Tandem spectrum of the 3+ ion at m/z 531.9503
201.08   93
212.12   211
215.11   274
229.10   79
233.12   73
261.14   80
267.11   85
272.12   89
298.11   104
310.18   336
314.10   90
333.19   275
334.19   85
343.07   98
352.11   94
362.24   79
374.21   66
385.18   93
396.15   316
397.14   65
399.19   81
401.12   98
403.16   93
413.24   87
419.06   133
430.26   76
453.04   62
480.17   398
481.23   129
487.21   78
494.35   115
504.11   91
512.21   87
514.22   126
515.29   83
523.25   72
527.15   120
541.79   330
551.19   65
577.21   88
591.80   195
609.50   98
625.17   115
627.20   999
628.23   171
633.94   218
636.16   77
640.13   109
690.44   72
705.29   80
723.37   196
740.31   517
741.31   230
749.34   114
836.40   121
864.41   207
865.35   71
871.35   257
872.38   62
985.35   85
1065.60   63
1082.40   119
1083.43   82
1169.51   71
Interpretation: LTIPSPNMLFFGEK (99%)
Formula: C75H116N16O20S | Calculated mass: 1592.8273 Da | Share of listed intensity explained: 56% | Protein's organism: Bacillus subtilis | Measured neutral mass: 1592.829 Da | Residues whose order the peaks leave open: L1-T2, G12-K14
Peaks accounted for:
  215.11 b(2)
  310.18 b(3)-18
  314.10 y(5)^2
  333.19 y(3)
  362.24 b(7)^2
  480.17 y(4)
  481.23 y(4) M+1
  512.21 b(5)
  541.79 y(9)^2
  627.20 y(5)
  628.23 y(5) M+1
  633.94 y(11)^2
  690.44 y(12)^2
  705.29 b(7)-18
  723.37 b(7)
  740.31 y(6)
  741.31 y(6) M+1
  836.40 b(8)-18
  871.35 y(7)
  872.38 y(7) M+1
  985.35 y(8)
  1082.40 y(9)
  1083.43 y(9) M+1
  1169.51 y(10)

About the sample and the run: Sample species: Bacillus subtilis subsp. subtilis NCIB 3610 = ATCC 6051 = DSM 10. Experimental condition: strain: NCIB 3610; material: pellicle biofilm cells; time: 28 h. Proteolysis: trypsin. Method used for fragmentation: HCD. The fragment scans are low resolution (about ±0.5 m/z).